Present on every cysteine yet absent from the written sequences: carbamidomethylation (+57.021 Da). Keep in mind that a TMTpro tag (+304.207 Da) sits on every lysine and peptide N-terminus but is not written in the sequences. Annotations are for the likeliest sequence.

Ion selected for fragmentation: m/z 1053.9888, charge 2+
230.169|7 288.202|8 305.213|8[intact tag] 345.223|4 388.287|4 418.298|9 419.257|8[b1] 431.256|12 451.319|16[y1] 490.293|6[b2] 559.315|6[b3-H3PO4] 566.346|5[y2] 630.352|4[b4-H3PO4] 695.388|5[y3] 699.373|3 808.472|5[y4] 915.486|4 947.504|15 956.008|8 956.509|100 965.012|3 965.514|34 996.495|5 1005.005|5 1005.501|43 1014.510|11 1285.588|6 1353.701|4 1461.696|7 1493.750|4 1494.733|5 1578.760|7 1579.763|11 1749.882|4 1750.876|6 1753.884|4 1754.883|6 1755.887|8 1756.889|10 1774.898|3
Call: NAS[+79.9663]AS[+79.9663]FQELEDK
Estimated probability: 90%
Other possibilities: none
Chemical formula: C72[13C]14H139N17[15N]4O35P2 | Calculated mass: 2105.9569 Da | Share of listed intensity explained: 15% | Backbone bonds with an ion: 6 of 11 | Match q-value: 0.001 | Species: Homo sapiens | Measured neutral mass: 2105.963 Da

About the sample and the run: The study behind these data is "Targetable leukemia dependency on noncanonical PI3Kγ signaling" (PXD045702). organism=Homo sapiens. Urea lysis, reduction/alkylation, LysC/trypsin digestion, TMTpro-18plex labelling, Fe-NTA phosphopeptide enrichment (mini-phos), StageTip desalting; nanoLC on Accucore C18 column, Orbitrap Fusion Lumos with FAIMSpro, high-resolution MS2. Digestion: trypsin. Acquisition: HCD on Orbitrap Fusion Lumos.